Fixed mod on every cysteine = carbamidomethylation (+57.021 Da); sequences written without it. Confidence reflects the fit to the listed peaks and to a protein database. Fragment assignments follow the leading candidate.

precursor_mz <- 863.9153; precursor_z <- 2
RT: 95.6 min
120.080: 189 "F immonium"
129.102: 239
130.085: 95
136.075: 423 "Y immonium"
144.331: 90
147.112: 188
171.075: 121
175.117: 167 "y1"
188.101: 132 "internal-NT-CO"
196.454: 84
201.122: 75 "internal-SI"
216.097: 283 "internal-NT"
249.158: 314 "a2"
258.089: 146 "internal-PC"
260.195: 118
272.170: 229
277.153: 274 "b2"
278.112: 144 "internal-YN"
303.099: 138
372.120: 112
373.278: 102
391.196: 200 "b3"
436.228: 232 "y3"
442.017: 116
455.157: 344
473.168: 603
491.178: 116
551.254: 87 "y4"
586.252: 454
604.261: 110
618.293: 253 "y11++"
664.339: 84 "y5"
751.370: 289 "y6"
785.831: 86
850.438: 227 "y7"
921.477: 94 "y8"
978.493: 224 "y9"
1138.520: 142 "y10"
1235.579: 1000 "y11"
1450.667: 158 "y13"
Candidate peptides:
  IYNTPCGAVSIDFNR | 99%
Modifications: only the fixed ones; Molecular formula: C75H115N21O24S; Monoisotopic mass: 1725.8145 Da; Mass error: +0.9 ppm; Protein's organism: Sparus aurata; Measured neutral mass: 1725.816 Da

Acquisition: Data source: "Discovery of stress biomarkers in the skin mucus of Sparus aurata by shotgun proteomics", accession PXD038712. Material from Sparus aurata was analysed. Recorded for this sample: material: skin mucus; treatment: repeated net-handling. Proteins were cut into peptides with trypsin. Analysis was carried out on Q Exactive.